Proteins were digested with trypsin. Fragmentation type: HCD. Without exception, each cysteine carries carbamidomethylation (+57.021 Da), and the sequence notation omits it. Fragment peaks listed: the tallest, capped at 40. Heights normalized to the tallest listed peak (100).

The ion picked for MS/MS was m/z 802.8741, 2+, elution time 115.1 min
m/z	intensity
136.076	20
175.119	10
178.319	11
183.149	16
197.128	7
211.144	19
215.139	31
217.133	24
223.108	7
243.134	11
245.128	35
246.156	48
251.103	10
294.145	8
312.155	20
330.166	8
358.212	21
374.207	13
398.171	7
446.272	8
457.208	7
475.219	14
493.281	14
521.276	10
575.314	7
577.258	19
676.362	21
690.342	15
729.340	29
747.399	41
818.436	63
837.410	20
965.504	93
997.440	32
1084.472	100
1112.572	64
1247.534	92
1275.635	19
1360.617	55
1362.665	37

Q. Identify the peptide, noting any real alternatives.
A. FPLYSCFLSEDAR
Conf.: 99%

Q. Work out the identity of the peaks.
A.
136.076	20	Y immonium
175.119	10	y(1)
178.319	11	none
183.149	16	int(PL-28)
197.128	7	none
211.144	19	int(PL)
215.139	31	none
217.133	24	a(2)
223.108	7	int(YS-28)
243.134	11	none
245.128	35	b(2)
246.156	48	y(2)
251.103	10	int(YS)
294.145	8	none
312.155	20	none
330.166	8	none
358.212	21	b(3)
374.207	13	int(PLY)
398.171	7	none
446.272	8	none
457.208	7	none
475.219	14	none
493.281	14	a(4)
521.276	10	b(4)
575.314	7	none
577.258	19	y(5)
676.362	21	none
690.342	15	y(6)
729.340	29	y(12)^2
747.399	41	none
818.436	63	none
837.410	20	y(7)
965.504	93	none
997.440	32	y(8)
1084.472	100	y(9)
1112.572	64	none
1247.534	92	y(10)
1275.635	19	none
1360.617	55	y(11)
1362.665	37	none
Likely also present: EISYFFAATEVTAR/2 at m/z 802.90, with b(2) 243.134, b(3) 330.166, y(4) 446.272, y(5) 575.314, y(6) 676.362, y(7) 747.399, y(8) 818.436, y(9) 965.504, y(10) 1112.572, y(11) 1275.635, y(12) 1362.665